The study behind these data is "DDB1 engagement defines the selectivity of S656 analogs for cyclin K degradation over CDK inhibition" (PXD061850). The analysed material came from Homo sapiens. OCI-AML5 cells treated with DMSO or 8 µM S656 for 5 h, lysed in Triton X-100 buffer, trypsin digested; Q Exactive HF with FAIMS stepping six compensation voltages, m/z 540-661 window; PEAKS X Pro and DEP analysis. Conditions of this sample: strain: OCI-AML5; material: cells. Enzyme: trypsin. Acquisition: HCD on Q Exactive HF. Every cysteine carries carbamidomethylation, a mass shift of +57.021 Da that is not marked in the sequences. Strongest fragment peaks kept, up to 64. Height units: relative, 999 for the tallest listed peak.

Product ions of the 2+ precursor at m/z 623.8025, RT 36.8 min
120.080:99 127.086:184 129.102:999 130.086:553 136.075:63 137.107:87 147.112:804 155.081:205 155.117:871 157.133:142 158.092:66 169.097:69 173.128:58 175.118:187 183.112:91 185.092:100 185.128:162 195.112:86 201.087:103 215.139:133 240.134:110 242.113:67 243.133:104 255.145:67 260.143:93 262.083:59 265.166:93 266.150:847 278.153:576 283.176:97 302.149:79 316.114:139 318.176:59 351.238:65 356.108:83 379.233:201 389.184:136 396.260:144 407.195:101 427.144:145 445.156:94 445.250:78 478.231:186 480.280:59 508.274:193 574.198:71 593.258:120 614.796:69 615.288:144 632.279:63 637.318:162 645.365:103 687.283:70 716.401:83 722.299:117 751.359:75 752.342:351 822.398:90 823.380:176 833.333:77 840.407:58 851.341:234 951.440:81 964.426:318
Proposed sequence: (+26.02)-QKLEEDAEMK, probability 80%; alternatively none of these, probability 20%
Explained peaks:
  147.112 y1
  278.153 y2
  407.195 y3
  478.231 y4
  593.258 y5
  722.299 y6
  851.341 y7
  964.426 y8
  155.081 b1
  283.176 b2
  396.260 b3
  840.407 b7
  129.102 y1-H2O
  130.086 y1-NH3
  260.143 y2-H2O
  389.184 y3-H2O
  833.333 y7-H2O
  265.166 b2-H2O
  266.150 b2-NH3
  379.233 b3-NH3
  508.274 b4-NH3
  637.318 b5-NH3
  751.359 b6-H2O
  752.342 b6-NH3
  822.398 b7-H2O
  823.380 b7-NH3
  951.440 b8-H2O
  127.086 a1
  614.796 prec-H2O++
  615.288 prec-NH3++
  201.087 internal AE
  215.139 internal LE-CO
  243.133 internal LE
  316.114 internal EDA
  445.156 internal EEDA